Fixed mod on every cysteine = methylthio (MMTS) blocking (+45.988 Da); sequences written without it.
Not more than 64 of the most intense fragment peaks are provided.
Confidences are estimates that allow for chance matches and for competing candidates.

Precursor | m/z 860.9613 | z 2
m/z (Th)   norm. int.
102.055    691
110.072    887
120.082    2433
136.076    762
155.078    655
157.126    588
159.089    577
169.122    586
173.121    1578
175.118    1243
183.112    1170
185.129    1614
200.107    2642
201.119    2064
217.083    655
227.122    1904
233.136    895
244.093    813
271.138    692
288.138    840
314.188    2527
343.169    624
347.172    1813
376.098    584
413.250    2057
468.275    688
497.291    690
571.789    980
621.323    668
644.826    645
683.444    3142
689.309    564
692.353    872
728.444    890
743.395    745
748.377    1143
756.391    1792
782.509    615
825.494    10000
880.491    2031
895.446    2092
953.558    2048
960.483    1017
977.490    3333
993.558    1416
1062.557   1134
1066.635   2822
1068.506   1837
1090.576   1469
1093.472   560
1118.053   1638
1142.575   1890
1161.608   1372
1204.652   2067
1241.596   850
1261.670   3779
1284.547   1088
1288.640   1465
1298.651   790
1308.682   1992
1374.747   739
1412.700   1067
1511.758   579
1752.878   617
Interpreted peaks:
y1 175.118
y6 692.353
y9 977.490
y10 1090.576
y11 1161.608
y12 1308.682
b2 185.129
Imm-E 102.055
Imm-F 120.082
Suggested sequence: LAEVFALGEVLTDTSR
Estimated confidence: 0.90
Modifications: none; Elemental formula: C76H125N19O26; Calculated monoisotopic mass: 1719.9043 Da; Cleavages seen: 7 of 15; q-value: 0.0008
Likely co-fragmented peptide: AQFIGPLVFGGMNLTR (2+), giving b3 347.172, y7 748.377, y8 895.446, y11 1204.652, y12 1261.670, y13 1374.747

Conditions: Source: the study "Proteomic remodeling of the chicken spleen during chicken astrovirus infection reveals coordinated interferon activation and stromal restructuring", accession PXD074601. Biological source: Gallus gallus. Proteins were subjected to digestion with trypsin. Run on Q Exactive.